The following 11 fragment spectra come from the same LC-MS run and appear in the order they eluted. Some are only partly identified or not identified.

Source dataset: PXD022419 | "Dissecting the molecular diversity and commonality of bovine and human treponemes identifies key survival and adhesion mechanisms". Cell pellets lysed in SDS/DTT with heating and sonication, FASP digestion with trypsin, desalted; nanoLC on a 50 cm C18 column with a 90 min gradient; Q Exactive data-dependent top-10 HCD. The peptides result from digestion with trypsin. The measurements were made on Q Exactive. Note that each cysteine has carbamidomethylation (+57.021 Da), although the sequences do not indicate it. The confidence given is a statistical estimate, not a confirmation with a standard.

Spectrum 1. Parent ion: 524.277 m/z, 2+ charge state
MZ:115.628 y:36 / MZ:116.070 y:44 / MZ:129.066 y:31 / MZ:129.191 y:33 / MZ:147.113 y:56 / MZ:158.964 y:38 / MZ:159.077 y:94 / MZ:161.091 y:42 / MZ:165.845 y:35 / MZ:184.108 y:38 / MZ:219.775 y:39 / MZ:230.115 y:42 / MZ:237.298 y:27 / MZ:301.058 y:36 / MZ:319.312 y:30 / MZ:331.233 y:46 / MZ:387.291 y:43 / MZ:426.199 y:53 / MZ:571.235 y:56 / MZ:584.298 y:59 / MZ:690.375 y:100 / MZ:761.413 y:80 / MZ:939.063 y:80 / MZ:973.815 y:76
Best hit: AGTGASSNAALK
Est. probability: 90%
Other candidates: none found
Share of listed intensity explained: 29%
Identified fragments:
MZ:115.628 y:36 annotation:? / MZ:116.070 y:44 annotation:? / MZ:129.066 y:31 annotation:b(2) / MZ:129.191 y:33 annotation:? / MZ:147.113 y:56 annotation:y(1) / MZ:158.964 y:38 annotation:? / MZ:159.077 y:94 annotation:? / MZ:161.091 y:42 annotation:? / MZ:165.845 y:35 annotation:? / MZ:184.108 y:38 annotation:? / MZ:219.775 y:39 annotation:? / MZ:230.115 y:42 annotation:b(3) / MZ:237.298 y:27 annotation:? / MZ:301.058 y:36 annotation:? / MZ:319.312 y:30 annotation:? / MZ:331.233 y:46 annotation:y(3) / MZ:387.291 y:43 annotation:? / MZ:426.199 y:53 annotation:? / MZ:571.235 y:56 annotation:? / MZ:584.298 y:59 annotation:? / MZ:690.375 y:100 annotation:y(7) / MZ:761.413 y:80 annotation:y(8) / MZ:939.063 y:80 annotation:? / MZ:973.815 y:76 annotation:?

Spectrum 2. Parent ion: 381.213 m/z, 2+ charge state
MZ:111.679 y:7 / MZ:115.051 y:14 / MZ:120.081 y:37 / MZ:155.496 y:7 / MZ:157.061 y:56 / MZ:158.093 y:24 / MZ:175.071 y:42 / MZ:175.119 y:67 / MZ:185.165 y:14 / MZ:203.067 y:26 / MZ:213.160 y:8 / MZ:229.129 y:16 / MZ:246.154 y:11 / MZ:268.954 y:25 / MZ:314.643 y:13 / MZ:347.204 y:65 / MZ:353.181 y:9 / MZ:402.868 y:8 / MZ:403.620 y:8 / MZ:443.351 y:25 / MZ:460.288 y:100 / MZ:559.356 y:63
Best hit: SDVLTAR
Est. probability: 90%
Other candidates: none found
Share of listed intensity explained: 68%
Identified fragments:
MZ:111.679 y:7 annotation:? / MZ:115.051 y:14 annotation:? / MZ:120.081 y:37 annotation:? / MZ:155.496 y:7 annotation:? / MZ:157.061 y:56 annotation:? / MZ:158.093 y:24 annotation:y(1)-NH3 / MZ:175.071 y:42 annotation:a(2) / MZ:175.119 y:67 annotation:y(1) / MZ:185.165 y:14 annotation:internal VL-CO / MZ:203.067 y:26 annotation:b(2) / MZ:213.160 y:8 annotation:internal VL / MZ:229.129 y:16 annotation:y(2)-NH3 / MZ:246.154 y:11 annotation:y(2) / MZ:268.954 y:25 annotation:? / MZ:314.643 y:13 annotation:? / MZ:347.204 y:65 annotation:y(3) / MZ:353.181 y:9 annotation:? / MZ:402.868 y:8 annotation:? / MZ:403.620 y:8 annotation:? / MZ:443.351 y:25 annotation:? / MZ:460.288 y:100 annotation:y(4) / MZ:559.356 y:63 annotation:y(5)

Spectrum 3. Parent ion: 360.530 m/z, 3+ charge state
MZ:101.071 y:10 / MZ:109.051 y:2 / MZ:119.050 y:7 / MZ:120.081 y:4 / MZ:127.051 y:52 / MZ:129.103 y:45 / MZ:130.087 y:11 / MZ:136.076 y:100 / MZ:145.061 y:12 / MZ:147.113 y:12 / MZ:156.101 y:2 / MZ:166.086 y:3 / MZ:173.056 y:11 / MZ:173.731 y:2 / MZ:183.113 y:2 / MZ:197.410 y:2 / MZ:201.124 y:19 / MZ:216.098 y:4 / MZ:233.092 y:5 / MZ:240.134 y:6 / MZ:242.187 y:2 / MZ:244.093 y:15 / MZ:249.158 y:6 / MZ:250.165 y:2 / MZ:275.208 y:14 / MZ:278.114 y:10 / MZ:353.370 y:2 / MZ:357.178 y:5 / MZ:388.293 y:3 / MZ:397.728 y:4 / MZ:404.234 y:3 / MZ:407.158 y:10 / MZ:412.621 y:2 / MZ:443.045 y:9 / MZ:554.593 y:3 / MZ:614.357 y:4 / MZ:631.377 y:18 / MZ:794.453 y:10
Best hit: GDIYNEIKK
Est. probability: 95%
Other candidates: none found
Share of listed intensity explained: 67%
Identified fragments:
MZ:101.071 y:10 annotation:? / MZ:109.051 y:2 annotation:? / MZ:119.050 y:7 annotation:? / MZ:120.081 y:4 annotation:? / MZ:127.051 y:52 annotation:? / MZ:129.103 y:45 annotation:y(1)-H2O / MZ:130.087 y:11 annotation:y(1)-NH3 / MZ:136.076 y:100 annotation:Imm-Y / MZ:145.061 y:12 annotation:a(2) / MZ:147.113 y:12 annotation:y(1) / MZ:156.101 y:2 annotation:? / MZ:166.086 y:3 annotation:? / MZ:173.056 y:11 annotation:b(2) / MZ:173.731 y:2 annotation:? / MZ:183.113 y:2 annotation:? / MZ:197.410 y:2 annotation:? / MZ:201.124 y:19 annotation:? / MZ:216.098 y:4 annotation:internal NE-CO / MZ:233.092 y:5 annotation:? / MZ:240.134 y:6 annotation:? / MZ:242.187 y:2 annotation:internal IK / MZ:244.093 y:15 annotation:internal NE / MZ:249.158 y:6 annotation:? / MZ:250.165 y:2 annotation:y(4)-H2O(2+) / MZ:275.208 y:14 annotation:y(2) / MZ:278.114 y:10 annotation:internal YN / MZ:353.370 y:2 annotation:? / MZ:357.178 y:5 annotation:internal NEI / MZ:388.293 y:3 annotation:y(3) / MZ:397.728 y:4 annotation:y(6)(2+) / MZ:404.234 y:3 annotation:? / MZ:407.158 y:10 annotation:internal YNE / MZ:412.621 y:2 annotation:? / MZ:443.045 y:9 annotation:? / MZ:554.593 y:3 annotation:? / MZ:614.357 y:4 annotation:y(5)-NH3 / MZ:631.377 y:18 annotation:y(5) / MZ:794.453 y:10 annotation:y(6)

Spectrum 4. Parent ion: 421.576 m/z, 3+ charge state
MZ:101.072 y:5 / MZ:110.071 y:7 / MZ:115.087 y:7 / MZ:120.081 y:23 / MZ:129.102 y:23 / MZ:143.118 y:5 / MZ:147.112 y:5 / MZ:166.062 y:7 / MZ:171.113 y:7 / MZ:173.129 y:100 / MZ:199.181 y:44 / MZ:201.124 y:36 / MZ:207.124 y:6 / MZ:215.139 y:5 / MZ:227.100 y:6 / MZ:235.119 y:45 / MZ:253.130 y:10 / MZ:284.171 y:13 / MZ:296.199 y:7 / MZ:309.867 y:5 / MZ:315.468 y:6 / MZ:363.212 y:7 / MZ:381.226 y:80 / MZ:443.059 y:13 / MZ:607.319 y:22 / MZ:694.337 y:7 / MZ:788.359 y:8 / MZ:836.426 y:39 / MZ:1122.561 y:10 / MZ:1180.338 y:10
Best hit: none found

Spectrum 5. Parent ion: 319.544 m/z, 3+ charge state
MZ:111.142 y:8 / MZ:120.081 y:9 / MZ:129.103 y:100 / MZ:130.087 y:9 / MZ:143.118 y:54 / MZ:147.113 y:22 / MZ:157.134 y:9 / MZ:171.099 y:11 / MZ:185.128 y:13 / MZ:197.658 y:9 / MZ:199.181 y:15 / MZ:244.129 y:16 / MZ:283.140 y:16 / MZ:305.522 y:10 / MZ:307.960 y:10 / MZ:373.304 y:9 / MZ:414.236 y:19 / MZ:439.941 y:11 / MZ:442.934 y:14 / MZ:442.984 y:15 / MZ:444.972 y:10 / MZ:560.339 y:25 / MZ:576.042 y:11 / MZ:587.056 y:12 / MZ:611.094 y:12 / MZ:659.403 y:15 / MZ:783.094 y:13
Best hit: unknown

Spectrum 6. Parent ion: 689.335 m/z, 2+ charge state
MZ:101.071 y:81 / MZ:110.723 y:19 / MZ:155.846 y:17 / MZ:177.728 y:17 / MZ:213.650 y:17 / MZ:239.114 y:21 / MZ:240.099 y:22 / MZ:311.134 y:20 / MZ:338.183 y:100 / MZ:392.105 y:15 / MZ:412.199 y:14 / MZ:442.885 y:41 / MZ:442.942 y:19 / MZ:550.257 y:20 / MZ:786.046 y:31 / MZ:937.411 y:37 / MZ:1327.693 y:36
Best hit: unknown

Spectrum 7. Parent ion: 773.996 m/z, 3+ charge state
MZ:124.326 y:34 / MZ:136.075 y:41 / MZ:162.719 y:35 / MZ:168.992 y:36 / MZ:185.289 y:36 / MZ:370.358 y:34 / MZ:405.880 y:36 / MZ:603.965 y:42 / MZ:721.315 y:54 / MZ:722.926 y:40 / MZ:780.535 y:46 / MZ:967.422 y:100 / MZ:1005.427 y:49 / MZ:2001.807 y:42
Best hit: unknown

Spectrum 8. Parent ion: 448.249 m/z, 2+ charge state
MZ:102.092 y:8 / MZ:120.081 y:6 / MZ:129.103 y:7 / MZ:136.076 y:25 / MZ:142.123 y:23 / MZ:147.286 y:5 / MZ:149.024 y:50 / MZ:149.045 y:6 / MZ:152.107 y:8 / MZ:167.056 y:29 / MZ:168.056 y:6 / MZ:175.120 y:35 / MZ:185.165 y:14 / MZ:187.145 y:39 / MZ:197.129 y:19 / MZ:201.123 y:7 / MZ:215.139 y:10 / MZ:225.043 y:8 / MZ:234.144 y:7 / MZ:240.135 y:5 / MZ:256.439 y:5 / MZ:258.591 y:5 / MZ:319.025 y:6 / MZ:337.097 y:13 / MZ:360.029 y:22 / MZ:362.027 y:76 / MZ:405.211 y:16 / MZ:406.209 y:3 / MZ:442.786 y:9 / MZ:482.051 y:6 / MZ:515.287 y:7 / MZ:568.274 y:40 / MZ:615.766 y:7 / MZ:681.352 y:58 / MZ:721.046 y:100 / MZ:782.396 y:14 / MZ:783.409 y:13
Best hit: LTLYTER
Est. probability: 95%
Other candidates: none found
Share of listed intensity explained: 36%
Identified fragments:
MZ:102.092 y:8 annotation:? / MZ:120.081 y:6 annotation:? / MZ:129.103 y:7 annotation:? / MZ:136.076 y:25 annotation:Imm-Y / MZ:142.123 y:23 annotation:? / MZ:147.286 y:5 annotation:? / MZ:149.024 y:50 annotation:? / MZ:149.045 y:6 annotation:? / MZ:152.107 y:8 annotation:? / MZ:167.056 y:29 annotation:? / MZ:168.056 y:6 annotation:? / MZ:175.120 y:35 annotation:y(1) / MZ:185.165 y:14 annotation:? / MZ:187.145 y:39 annotation:a(2) / MZ:197.129 y:19 annotation:b(2)-H2O / MZ:201.123 y:7 annotation:? / MZ:215.139 y:10 annotation:b(2) / MZ:225.043 y:8 annotation:? / MZ:234.144 y:7 annotation:? / MZ:240.135 y:5 annotation:? / MZ:256.439 y:5 annotation:? / MZ:258.591 y:5 annotation:? / MZ:319.025 y:6 annotation:? / MZ:337.097 y:13 annotation:? / MZ:360.029 y:22 annotation:? / MZ:362.027 y:76 annotation:? / MZ:405.211 y:16 annotation:y(3) / MZ:406.209 y:3 annotation:? / MZ:442.786 y:9 annotation:? / MZ:482.051 y:6 annotation:? / MZ:515.287 y:7 annotation:? / MZ:568.274 y:40 annotation:y(4) / MZ:615.766 y:7 annotation:? / MZ:681.352 y:58 annotation:y(5) / MZ:721.046 y:100 annotation:? / MZ:782.396 y:14 annotation:y(6) / MZ:783.409 y:13 annotation:?

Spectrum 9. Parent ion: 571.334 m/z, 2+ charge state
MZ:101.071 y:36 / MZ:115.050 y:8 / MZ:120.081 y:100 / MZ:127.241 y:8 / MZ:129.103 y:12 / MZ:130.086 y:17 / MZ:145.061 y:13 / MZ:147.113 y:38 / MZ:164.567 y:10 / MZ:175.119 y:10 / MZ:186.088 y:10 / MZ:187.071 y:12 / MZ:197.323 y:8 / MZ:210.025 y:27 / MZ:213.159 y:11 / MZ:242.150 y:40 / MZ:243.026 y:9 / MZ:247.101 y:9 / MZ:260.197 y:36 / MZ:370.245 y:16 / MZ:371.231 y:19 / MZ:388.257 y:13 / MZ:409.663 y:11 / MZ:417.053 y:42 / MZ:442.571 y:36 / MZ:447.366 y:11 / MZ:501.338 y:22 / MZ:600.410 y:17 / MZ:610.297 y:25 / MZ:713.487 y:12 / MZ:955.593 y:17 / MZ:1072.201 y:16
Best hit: unidentified

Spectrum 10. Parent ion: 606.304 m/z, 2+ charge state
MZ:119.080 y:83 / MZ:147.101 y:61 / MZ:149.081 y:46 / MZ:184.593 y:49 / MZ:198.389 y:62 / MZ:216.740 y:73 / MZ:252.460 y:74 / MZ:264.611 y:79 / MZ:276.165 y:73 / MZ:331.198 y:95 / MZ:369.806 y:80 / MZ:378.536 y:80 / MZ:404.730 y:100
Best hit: no confident match

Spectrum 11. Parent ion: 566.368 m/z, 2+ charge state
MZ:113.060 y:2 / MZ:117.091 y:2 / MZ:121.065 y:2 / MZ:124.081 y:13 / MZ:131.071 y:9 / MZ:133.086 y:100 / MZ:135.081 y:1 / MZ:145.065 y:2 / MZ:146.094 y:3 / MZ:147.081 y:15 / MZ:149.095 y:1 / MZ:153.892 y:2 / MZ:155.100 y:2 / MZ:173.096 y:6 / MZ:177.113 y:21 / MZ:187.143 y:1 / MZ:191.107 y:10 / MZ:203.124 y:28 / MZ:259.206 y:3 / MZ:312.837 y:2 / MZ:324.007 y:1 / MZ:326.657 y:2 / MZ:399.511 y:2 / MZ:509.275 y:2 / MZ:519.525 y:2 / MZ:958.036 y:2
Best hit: not identified